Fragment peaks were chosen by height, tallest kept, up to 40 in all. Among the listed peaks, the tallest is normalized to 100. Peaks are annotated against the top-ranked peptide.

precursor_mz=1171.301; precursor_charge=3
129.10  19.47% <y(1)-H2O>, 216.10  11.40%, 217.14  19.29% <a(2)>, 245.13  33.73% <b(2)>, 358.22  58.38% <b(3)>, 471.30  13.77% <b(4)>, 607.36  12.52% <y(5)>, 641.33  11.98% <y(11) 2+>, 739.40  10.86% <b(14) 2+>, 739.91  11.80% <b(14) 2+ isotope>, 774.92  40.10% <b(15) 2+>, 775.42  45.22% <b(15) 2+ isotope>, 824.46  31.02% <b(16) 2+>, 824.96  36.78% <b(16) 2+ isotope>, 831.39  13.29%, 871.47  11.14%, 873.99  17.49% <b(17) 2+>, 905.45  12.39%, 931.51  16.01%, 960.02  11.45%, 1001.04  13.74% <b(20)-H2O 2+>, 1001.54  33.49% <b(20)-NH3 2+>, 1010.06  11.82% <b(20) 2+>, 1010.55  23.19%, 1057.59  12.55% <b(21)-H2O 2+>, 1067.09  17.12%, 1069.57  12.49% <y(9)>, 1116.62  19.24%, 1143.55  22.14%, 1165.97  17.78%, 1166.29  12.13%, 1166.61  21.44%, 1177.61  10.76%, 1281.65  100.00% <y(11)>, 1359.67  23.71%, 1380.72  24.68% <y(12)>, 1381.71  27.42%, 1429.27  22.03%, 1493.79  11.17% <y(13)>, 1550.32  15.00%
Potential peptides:
#1 MLLIGKPAPHFSANAVVNGTIVPDFSLDQFKGK 90%
Modified residues: none | Formula: C162H255N41O44S | Monoisotopic mass: 3510.8697 Da | Backbone bonds with an ion: 12 of 32 | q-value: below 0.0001 | Protein: Alkyl hydroperoxide reductase/ Thiol specific antioxidant/ Mal allergen (Amuc_1321, B2UKM2) | Position in protein: 1-33 | Organism: Akkermansia muciniphila | Measured neutral mass: 3510.881 Da

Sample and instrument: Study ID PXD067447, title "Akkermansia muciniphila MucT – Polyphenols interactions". Taxon: Akkermansia muciniphila ATCC BAA-835. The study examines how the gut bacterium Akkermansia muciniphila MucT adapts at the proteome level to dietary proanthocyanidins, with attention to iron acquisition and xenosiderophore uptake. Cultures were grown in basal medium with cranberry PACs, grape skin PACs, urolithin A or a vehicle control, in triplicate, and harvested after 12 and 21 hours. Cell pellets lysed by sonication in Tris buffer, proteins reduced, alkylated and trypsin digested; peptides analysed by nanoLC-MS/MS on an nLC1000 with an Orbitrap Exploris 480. Experimental condition: strain: MucT (ATCC BAA-835); material: cells; medium: basal medium; treatment: vehicle control; time: 12 h. The peptides come from proteins digested with trypsin. Fragment spectra were generated by HCD and measured on Orbitrap Exploris 480.